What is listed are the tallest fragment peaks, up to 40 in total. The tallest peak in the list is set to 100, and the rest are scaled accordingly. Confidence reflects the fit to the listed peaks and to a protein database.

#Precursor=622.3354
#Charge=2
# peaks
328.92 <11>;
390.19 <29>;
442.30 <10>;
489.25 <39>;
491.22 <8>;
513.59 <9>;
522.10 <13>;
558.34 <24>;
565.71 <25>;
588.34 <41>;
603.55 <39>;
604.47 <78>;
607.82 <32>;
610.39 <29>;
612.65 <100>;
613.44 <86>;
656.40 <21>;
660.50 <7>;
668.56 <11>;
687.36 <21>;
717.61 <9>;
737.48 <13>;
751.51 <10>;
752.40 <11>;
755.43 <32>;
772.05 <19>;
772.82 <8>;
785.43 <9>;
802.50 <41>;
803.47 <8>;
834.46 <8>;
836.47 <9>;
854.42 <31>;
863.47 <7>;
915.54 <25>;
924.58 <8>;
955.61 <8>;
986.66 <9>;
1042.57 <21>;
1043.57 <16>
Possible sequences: {"[+42.0106]-ASQLDVVVTNR": 0.80}
Measured neutral mass: 1242.656 Da
Peaks accounted for:
390.19: y3
442.30: b4
489.25: y4
565.71: y10(2+)
588.34: y5
656.40: b6
687.36: y6
755.43: b7
785.43: y7-NH3
802.50: y7
803.47: y7 isotope
836.47: b8-H2O
854.42: b8
915.54: y8
955.61: b9
1043.57: y9

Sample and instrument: Organism(s): Arabidopsis thaliana. The digesting enzyme was trypsin. MS/MS acquired on LTQ Orbitrap Velos. Fragments were measured at unit resolution, so match them within 0.5 m/z.